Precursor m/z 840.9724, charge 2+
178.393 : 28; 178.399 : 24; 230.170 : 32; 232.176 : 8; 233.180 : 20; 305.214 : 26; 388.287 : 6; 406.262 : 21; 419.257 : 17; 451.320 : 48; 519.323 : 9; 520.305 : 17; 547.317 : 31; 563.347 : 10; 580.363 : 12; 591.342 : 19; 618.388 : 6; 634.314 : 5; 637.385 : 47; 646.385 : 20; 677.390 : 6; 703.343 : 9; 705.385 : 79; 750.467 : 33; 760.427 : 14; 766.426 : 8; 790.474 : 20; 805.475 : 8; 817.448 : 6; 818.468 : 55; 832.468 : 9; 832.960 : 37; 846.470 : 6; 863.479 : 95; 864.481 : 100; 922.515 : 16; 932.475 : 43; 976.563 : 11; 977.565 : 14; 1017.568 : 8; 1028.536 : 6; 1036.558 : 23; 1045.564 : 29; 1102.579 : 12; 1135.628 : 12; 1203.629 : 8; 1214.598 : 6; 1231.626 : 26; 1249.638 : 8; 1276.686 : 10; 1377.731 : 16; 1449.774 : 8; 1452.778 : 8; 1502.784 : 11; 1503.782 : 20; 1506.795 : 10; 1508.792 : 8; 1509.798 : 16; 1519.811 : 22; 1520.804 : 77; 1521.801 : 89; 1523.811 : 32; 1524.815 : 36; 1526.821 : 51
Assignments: 451.320 y1 +K(tmtpro), 580.363 y2 +E, 637.385 y3 +G, 766.426 y4 +E, 863.479 y5 +P, 976.563 y6 +L, 406.262 b1 +(tmtpro)-T, 520.305 b2 +N, 591.342 b3 +A, 705.385 b4 +N, 818.468 b5 +L, 563.347 a3, 677.390 a4, 790.474 a5, 832.468 precursor-NH3²⁺, 305.214 tag ion, 864.481 y5 iso1
First choice: (tmtpro)-TNANLPEGEK(tmtpro) - 99%
Chemical formula: C60[13C]14H123N15[15N]4O24
Theoretical neutral mass: 1679.9339 Da
Precursor error: -2.2 ppm
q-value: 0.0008
Protein: Threonine synthase (THR4, P16120)
Position in protein: 142-151
Protein's organism: Saccharomyces cerevisiae
Residues the ladder does not order: none

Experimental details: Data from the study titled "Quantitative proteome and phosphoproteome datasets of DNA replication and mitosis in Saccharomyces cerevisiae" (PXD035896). Species sampled: Saccharomyces cerevisiae. Sample details: strain: W303; material: cells; genotype: wild type; medium: YEPD (yeast extract, peptone, glucose); method: TMT isobaric labelling. Proteolysis: trypsin. Peptides were fragmented with HCD.